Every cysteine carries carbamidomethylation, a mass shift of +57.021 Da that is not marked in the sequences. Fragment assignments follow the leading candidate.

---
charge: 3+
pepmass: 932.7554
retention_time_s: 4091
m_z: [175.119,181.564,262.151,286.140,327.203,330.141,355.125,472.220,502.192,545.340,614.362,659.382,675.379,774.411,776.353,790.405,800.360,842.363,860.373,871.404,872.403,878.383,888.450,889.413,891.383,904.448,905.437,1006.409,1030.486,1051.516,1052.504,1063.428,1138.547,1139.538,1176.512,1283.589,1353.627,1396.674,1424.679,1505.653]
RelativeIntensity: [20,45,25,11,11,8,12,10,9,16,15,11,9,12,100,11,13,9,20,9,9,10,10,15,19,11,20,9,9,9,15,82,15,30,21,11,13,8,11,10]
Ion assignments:
175.119,y1
262.151,y2
286.140,IGD internal
330.141,SNQ internal
355.125,b3-H2O
502.192,b4-H2O
776.353,y7
800.360,b6-H2O
889.413,b7
891.383,y8
1006.409,y9
1063.428,y10
1176.512,y11
1505.653,y14
Call: EENFQK[+42.0106]AMASISNQIGDDPNSTDSR
Certainty: probable, 90%
Modified residues: acetylation on K6 | Formula: C113H178N34O47S | Monoisotopic mass: 2795.2304 Da | Intensity explained: 50% | Bond coverage: 9 of 24 | Taxon: Saccharomyces cerevisiae | Precursor neutral mass: 2795.244 Da | Order taken from the database: E1-A7, M8-I11, S12-Q14, P19-D23

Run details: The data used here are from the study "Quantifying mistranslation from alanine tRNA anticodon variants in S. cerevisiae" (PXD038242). Taxon: Saccharomyces cerevisiae. Bead-beating lysis, reduction/alkylation, LysC digestion (or Sulfo-NHS acetylation plus trypsin for Lys variants), C18 stage-tip desalting; C18 nanoLC 95-min gradient, Orbitrap Eclipse data-dependent HCD MS/MS. For digestion, trypsin was used. Instrument: Orbitrap Eclipse (fragmentation by HCD).